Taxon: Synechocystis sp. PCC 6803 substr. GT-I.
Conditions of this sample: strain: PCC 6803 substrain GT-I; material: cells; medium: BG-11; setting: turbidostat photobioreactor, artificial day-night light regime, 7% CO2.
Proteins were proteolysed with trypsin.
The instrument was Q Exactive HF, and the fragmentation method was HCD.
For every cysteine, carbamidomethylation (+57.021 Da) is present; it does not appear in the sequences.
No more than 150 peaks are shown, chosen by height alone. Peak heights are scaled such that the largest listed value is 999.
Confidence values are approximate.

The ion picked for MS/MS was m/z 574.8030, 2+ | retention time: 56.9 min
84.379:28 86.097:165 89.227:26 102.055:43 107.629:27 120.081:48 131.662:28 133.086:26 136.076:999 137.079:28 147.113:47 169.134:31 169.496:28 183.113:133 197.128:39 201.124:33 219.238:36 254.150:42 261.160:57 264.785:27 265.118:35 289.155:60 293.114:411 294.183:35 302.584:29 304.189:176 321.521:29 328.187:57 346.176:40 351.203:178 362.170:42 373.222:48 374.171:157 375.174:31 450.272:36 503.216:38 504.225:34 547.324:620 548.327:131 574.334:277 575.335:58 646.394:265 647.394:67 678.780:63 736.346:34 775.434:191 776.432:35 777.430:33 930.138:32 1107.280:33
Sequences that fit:
  [-17.0265]-QVYEVPVGFK | 0.99
Formula: C56H81N11O15; Monoisotopic mass: 1147.5914 Da; Precursor error: +0.1 ppm; Share of listed intensity explained: 72%; Cleavages seen: 7 of 9; Species: Synechocystis sp.; Neutral mass: 1147.591 Da
Fragment annotation:
E immonium	102.055
F immonium	120.081
Y immonium	136.076
Y immonium iso1	137.079
y1	147.113
VP-CO internal	169.134
a2	183.113
VP internal	197.128
PVG internal	254.150
YE-CO internal	265.118
YE internal	293.114
y2	294.183
a3	346.176
y3	351.203
b3	374.171
b3 iso1	375.174
y4	450.272
b4	503.216
y5	547.324
y5 iso1	548.327
y6	646.394
y6 iso1	647.394
y7	775.434
y7 iso1	776.432
y7 iso2	777.430